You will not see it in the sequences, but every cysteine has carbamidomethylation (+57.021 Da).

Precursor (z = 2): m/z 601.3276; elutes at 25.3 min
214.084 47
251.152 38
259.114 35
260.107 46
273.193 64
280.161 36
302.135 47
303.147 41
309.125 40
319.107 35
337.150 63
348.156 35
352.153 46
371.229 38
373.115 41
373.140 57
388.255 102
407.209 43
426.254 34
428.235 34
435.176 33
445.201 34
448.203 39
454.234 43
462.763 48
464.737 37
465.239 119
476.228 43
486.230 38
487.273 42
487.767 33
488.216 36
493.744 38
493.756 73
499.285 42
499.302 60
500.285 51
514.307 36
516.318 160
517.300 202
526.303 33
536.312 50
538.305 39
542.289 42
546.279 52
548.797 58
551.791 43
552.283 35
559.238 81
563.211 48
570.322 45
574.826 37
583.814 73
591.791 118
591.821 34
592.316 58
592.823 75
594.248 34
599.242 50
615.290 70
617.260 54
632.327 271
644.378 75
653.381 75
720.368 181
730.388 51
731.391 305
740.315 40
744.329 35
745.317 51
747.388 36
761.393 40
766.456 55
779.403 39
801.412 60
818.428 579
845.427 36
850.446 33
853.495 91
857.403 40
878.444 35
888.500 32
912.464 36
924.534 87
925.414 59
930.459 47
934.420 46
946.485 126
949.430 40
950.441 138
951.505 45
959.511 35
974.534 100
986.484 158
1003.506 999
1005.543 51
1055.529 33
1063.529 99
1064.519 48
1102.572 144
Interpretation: VVGQSVDEQLK
How sure: firm, 99%
Competing matches: -
Modified residues: none
Elemental formula: C51H88N14O19
Calculated monoisotopic mass: 1200.6350 Da
Precursor mass error: +4.7 ppm
Intensity explained: 48%
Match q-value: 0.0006
Measured neutral mass: 1200.641 Da
Residues the ladder does not order: Q9-L10
Labelled peaks:
ion	m/z
y3	388.255
y4	517.300
y5	632.327
y6	731.391
y7	818.428
y8	946.485
y9	1003.506
y10	1102.572
y10 2+	551.791
b6	570.322
b10	1055.529
y3-NH3	371.229
y4-H2O	499.285
y5-NH3	615.290
y7-NH3	801.412
y8-H2O 2+	464.737
y8-NH3 2+	465.239
y9-NH3	986.484
y9-NH3 2+	493.744
b5-NH3	454.234
b9-NH3	925.414
p-H2O 2+	592.316
SVD internal	302.135
p-H2O 2+ isotope	592.823

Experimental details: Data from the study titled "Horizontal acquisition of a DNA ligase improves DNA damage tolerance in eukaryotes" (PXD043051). Source species: Adineta vaga. Experimental condition: material: whole animal soluble protein extract. Digestion was done with trypsin. Acquisition instrument: timsTOF Pro.